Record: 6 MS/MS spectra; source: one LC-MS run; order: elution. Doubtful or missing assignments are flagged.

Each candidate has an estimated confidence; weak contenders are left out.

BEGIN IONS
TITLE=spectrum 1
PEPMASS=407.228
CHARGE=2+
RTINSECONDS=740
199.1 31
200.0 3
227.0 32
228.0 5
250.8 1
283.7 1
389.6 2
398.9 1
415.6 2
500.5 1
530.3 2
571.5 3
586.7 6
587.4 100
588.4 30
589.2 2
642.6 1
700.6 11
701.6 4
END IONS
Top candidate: unidentified

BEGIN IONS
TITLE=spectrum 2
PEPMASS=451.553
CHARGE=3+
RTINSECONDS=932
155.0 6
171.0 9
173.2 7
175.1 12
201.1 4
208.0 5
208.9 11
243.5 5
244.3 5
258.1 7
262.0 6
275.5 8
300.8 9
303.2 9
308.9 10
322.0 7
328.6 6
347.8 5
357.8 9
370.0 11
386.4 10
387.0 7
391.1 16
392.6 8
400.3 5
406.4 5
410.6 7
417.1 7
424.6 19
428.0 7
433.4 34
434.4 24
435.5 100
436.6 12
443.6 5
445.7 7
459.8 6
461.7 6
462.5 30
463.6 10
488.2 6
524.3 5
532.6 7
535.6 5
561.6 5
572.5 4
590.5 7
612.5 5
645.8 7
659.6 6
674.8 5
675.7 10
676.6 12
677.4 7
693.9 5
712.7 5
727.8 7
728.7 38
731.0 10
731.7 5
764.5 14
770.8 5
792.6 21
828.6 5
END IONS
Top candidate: GAAGYEKDVAESR - 80%; else something else - 20%
Fragment assignments:
m/z 462.5: y4
m/z 792.6: b8
m/z 175.1: y1
m/z 676.6: y6
m/z 463.6: y4 13C
m/z 561.6: y5

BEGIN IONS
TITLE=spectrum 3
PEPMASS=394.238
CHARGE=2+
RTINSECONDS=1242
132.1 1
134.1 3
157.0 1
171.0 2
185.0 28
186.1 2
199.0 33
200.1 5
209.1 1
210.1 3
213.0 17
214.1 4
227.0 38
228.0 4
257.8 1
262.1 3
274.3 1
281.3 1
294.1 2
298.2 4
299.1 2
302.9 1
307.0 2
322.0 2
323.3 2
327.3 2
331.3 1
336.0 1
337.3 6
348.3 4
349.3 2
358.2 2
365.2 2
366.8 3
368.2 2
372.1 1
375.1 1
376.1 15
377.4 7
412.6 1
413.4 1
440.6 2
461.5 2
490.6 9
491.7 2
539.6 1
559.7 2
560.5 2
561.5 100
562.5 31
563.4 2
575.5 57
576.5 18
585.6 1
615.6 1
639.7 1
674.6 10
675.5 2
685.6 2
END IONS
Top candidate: LLADISR - 65%; else something else - 35%
Fragment assignments:
m/z 561.5: y5
m/z 227.0: b2
m/z 199.0: a2
m/z 562.5: y5 13C
m/z 674.6: y6
m/z 490.6: y4
m/z 298.2: b3
m/z 262.1: y2
m/z 675.5: y6 13C
m/z 491.7: y4 13C
m/z 358.2: y3-NH3

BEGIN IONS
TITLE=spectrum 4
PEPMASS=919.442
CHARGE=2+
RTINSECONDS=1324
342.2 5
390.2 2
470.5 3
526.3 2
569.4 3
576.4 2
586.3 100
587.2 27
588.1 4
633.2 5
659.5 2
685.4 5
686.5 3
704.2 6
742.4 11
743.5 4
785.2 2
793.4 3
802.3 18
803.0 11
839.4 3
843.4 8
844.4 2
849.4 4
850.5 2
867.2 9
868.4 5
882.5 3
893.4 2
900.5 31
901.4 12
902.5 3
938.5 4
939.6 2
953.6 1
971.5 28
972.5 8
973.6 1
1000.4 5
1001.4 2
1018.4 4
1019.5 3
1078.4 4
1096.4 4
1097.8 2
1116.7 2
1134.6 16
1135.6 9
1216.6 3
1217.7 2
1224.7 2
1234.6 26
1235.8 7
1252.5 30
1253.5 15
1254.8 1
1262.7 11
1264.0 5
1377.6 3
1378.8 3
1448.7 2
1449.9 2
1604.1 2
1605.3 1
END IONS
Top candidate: AYPEDGAYAGTGVPVQSR - 99%
Fragment assignments:
m/z 586.3: y5
m/z 900.5: y9
m/z 1252.5: b13
m/z 971.5: y10
m/z 587.2: y5 13C
m/z 1234.6: b13-H2O
m/z 802.3: y16++
m/z 1134.6: y11
m/z 1253.5: b13 13C
m/z 901.4: y9 13C
m/z 1262.7: y13
m/z 742.4: y7
m/z 867.2: b8
m/z 1135.6: y11 13C
m/z 972.5: y10 13C
m/z 843.4: y8
m/z 1235.8: b13-H2O 13C
m/z 704.2: b7
m/z 633.2: b6
m/z 868.4: b8 13C
m/z 685.4: y6
m/z 743.5: y7 13C
m/z 938.5: b9
m/z 849.4: b8-H2O
m/z 1078.4: b11-H2O
m/z 1096.4: b11
m/z 1377.6: y14
m/z 569.4: y5-NH3
m/z 793.4: y16-H2O++
m/z 839.4: a8
m/z 882.5: y9-H2O
m/z 1378.8: y14 13C
m/z 686.5: y6 13C
m/z 576.4: b5
m/z 390.2: y3
m/z 844.4: y8 13C
m/z 939.6: b9 13C
m/z 850.5: b8-H2O 13C
m/z 1448.7: b15

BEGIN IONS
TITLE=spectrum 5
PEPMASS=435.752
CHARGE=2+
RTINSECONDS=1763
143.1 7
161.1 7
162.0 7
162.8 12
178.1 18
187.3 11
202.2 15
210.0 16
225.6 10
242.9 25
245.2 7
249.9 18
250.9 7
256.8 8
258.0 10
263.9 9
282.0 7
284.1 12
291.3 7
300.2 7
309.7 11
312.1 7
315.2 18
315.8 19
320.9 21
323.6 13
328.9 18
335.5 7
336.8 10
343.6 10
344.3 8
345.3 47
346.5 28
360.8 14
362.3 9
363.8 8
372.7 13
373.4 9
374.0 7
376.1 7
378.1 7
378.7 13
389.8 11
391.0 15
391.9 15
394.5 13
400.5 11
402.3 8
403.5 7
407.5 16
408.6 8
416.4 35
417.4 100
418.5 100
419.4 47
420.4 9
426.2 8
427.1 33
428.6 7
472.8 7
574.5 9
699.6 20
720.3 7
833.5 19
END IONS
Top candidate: no confident match

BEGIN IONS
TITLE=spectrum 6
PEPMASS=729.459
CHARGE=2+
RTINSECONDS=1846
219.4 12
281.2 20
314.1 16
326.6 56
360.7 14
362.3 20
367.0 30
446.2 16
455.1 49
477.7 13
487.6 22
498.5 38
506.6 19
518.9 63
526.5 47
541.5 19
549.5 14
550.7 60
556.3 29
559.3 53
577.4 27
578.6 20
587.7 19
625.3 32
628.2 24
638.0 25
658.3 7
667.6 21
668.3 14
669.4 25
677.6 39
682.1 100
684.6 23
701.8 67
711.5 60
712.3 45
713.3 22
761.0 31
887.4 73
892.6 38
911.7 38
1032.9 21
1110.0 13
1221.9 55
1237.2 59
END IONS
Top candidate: not identified

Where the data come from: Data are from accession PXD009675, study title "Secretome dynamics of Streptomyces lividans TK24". The sample under study is from Streptomyces lividans TK24. Experimental condition: strain: TK24; material: culture supernatant (secretome); medium: minimal medium; time: late-log exponential phase; method: in-solution digestion. The sample was digested using trypsin. Fragmented by CID. The fragment scans are low resolution (about ±0.5 m/z).